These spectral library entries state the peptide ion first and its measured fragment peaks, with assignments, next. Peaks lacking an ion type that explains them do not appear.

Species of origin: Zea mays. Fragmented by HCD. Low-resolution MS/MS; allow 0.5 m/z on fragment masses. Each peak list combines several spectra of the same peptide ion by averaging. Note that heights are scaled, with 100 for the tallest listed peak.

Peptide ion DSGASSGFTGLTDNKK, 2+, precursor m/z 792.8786
129.11 34 y1-18; 147.11 27 y1; 175.10 36 a2; 185.14 32 b2-18; 203.11 16 b2; 242.08 92 b3-18; 260.06 51 b3; 303.21 30 a4;
313.14 18 b4-18; 331.10 28 b4; 389.24 33 y3; 400.11 26 b5-18; 418.18 16 b5; 504.29 22 y4; 584.35 26 y11^2; 605.38 71 y5;
606.48 23 y5 M+1; 663.33 24 y13^2; 692.11 25 y14^2; 757.51 22 y7-18; 775.50 100 y7; 776.49 30 y7 M+1; 784.30 73 precursor-18^2; 876.53 78 y8;
877.61 20 y8 M+1; 1023.60 27 y9; 1024.60 16 y9 M+1; 1063.55 15 b12-18 or y10-17; 1080.64 69 y10; 1081.76 36 y10 M+1; 1167.64 75 y11; 1168.63 34 y11 M+1;
1254.67 69 y12; 1255.69 33 y12 M+1
Probability correct: 0.99

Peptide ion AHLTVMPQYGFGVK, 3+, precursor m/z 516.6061
136.11 53 imm(Y); 147.19 40 y1; 209.21 48 b2; 294.25 16 a3; 303.30 21 y3; 322.28 39 b3; 405.28 65 b4-18; 406.31 14 b4-18 M+1;
423.31 32 b4; 448.39 44 y8^2; 450.34 20 y4; 504.42 86 b5-18; 505.39 16 b5-18 M+1; 522.40 58 b5; 523.38 9 b5 M+1; 635.42 17 b6-18;
653.43 52 b6; 654.45 11 b6 M+1; 670.47 100 y6; 671.43 23 y6 M+1; 798.49 28 y7; 878.54 9 b8; 895.56 69 y8; 896.55 19 y8 M+1
Probability correct: 0.99